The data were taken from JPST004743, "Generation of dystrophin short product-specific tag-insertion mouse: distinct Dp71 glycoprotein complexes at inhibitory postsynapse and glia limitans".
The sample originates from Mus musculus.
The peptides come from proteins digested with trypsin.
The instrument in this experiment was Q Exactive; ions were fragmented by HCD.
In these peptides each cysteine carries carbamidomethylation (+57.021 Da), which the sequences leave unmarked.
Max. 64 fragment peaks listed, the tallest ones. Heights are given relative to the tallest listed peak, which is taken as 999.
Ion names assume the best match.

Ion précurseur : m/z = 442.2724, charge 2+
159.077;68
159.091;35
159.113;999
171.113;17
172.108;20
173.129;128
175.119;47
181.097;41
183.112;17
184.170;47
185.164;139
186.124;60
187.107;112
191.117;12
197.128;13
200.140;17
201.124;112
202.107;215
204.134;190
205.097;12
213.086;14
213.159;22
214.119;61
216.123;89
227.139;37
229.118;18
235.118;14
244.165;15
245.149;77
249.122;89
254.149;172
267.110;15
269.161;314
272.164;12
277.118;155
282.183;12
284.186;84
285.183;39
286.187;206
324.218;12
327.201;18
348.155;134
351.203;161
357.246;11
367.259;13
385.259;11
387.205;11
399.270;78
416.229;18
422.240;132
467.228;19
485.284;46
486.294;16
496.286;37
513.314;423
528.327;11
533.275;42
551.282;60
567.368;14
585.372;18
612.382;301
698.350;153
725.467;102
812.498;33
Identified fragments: 286.187: y2+, 399.270: y3+, 513.314: y4+, 612.382: y5+, 725.467: y6+, 812.498: y7+, 159.077: b2+, 172.108: y1-NH3+, 269.161: y2-NH3+, 496.286: y4-NH3+, 254.149: b3-H2O+, 244.165: a3+, 327.201: int(LVN)
Candidate: ASLVNIPR(+14.02), probable
PTMs: methylation on R8
Chemical formula: C39H70N12O11
Error: +1.7 ppm
Backbone bonds with an ion: 6 of 7
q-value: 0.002
Protein match: Secreted frizzled-related protein 3 (Frzb, P97401)
Position in protein: 225-232
Taxon: Mus musculus
Order not fixed by the main ion series: P7-R8